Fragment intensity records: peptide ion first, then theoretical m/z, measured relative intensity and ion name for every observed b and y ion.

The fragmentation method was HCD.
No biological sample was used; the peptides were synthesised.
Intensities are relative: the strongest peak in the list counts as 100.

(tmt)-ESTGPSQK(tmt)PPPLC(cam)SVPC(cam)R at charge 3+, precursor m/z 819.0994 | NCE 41
175.119,27.00 "y1"
359.213,43.99 "b1"
432.202,52.00 "y3"
446.245,28.00 "b2"
531.271,11.00 "y4"
543.265,24.00 "y9++"
547.292,23.00 "b3"
591.792,7.00 "y10++"
604.314,37.99 "b4"
618.303,14.00 "y5"
637.361,97.02 "b8++"
685.888,9.00 "b9++"
770.420,8.00 "y11++"
778.333,14.00 "y6"
788.399,16.00 "b6"
891.418,12.00 "y7"
916.457,28.00 "b7"
919.498,6.00 "b13++"
988.470,37.01 "y8"
1085.523,50.98 "y9"
1182.576,100.00 "y10"

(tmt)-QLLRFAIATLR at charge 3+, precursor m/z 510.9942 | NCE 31
120.081,20.00 "Imm-F"
175.119,81.98 "y1"
287.190,2.00 "y5++"
288.203,2.00 "y2"
358.229,15.00 "b1"
370.753,56.98 "b4++"
389.251,9.00 "y3"
444.287,6.00 "b5++"
460.288,45.00 "y4"
471.313,28.00 "b2"
474.293,4.00 "y8++"
479.805,8.00 "b6++"
530.835,5.00 "y9++"
536.347,18.99 "b7++"
571.866,33.01 "b8++"
573.372,32.01 "y5"
584.397,11.00 "b3"
587.377,11.00 "y10++"
622.390,100.00 "b9++"
644.409,75.00 "y6"
678.932,62.01 "b10++"
791.477,47.00 "y7"
1243.772,5.00 "b9"

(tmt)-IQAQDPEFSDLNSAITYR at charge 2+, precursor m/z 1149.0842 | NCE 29
175.119,6.00 "y1"
338.182,1.00 "y2"
343.254,18.01 "b1"
439.230,4.00 "y3"
471.313,16.00 "b2"
542.350,11.00 "b3"
552.314,2.00 "y4"
623.351,2.00 "y5"
670.409,11.00 "b4"
710.383,3.00 "y6"
785.435,100.00 "b5"
824.426,3.00 "y7"
937.510,24.00 "y8"
1011.531,7.00 "b7"
1052.537,3.00 "y9"
1139.569,7.00 "y10"
1158.599,4.00 "b8"
1245.631,2.00 "b9"
1286.638,7.00 "y11"
1360.658,13.00 "b10"
1415.680,1.00 "y12"
1473.742,2.00 "b11"
1512.733,93.02 "y13"
1587.785,2.00 "b12"
1627.760,7.00 "y14"
1755.818,4.00 "y15"
1826.856,6.00 "y16"
1858.938,2.00 "b15"
1954.914,4.00 "y17"